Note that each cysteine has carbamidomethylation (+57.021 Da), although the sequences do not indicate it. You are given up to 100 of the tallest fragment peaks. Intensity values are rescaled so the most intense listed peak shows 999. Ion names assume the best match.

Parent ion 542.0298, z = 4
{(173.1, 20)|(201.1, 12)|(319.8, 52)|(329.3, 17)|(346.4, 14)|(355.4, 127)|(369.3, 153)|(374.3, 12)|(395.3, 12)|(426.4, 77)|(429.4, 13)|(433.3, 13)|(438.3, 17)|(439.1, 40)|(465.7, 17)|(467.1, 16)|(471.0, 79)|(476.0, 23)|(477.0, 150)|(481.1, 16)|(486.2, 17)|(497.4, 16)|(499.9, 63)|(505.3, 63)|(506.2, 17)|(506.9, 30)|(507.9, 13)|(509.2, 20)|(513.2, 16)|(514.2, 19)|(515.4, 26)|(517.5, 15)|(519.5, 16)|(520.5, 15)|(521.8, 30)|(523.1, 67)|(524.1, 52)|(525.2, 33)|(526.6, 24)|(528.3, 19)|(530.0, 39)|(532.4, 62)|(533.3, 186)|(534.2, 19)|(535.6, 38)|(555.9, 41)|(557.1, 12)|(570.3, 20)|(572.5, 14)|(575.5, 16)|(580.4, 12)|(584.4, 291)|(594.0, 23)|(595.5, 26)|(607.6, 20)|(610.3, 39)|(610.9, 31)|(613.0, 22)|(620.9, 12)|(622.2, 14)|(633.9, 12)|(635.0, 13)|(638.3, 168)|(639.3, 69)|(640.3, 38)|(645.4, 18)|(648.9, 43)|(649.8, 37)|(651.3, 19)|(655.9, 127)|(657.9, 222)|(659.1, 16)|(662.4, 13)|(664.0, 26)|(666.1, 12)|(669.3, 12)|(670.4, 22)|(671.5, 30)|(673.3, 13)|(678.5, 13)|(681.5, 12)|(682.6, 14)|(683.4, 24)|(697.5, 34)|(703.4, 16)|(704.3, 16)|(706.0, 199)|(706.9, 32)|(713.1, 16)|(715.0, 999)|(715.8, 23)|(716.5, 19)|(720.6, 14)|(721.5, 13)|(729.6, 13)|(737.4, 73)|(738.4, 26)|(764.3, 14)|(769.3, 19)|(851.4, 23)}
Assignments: 657.9 y11++ | 715.0 y12++ | 477.0 y12+++ | 655.9 y17+++ | 638.3 b6 | 737.4 b7 | 369.3 b7++ | 851.4 b8 | 706.0 y12-H2O++ | 639.3 b6 M+1 | 738.4 b7 M+1
Ranked matches:
- SIKPDPVNLGTFDFDTSRR | 0.99
Modifications: none
Molecular formula: C95H149N27O31
Monoisotopic mass: 2164.0913 Da
Precursor mass error: -0.5 ppm
Share of listed intensity explained: 45%
Cleavages seen: 4 of 18
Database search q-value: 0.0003
Order not fixed by the main ion series: S1-I2, K3-P6, L9-R19

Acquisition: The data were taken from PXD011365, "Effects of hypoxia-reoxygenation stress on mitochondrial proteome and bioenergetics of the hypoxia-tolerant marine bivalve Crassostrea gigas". organism=Magallana gigas. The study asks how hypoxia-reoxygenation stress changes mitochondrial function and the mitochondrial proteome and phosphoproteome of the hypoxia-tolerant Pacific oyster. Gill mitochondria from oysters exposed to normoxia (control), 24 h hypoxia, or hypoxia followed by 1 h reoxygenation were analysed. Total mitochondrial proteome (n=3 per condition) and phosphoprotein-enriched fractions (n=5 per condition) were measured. Experimental condition: material: gill mitochondria; extract: phosphoprotein-enriched mitochondrial proteins. Proteolysis: trypsin. Fragment tolerance: 0.5 m/z.